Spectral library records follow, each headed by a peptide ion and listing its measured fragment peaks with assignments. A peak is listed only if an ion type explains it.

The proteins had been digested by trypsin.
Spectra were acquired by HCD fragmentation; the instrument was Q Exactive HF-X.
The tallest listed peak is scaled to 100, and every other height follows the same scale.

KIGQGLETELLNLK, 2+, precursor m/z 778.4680
129.10 100 y1-H2O
130.09 12 y1-NH3
147.11 31 y1
171.12 8 int. IG
200.14 10 int. LN-CO
228.14 13 int. LN
242.19 16 b2
260.20 24 y2
357.22 12 y3-NH3
374.25 29 y3
487.33 11 y4
600.42 11 y5
769.46 9 p-H2O^2+
769.96 25 p-NH3^2+
830.51 10 y7
956.52 14 b9
959.56 12 y8
1069.60 17 b10
1129.67 19 y10
1182.69 16 b11
1296.74 15 b12
1297.72 9 y12-NH3
1314.75 41 y12
1427.83 11 y13
P(correct): 0.99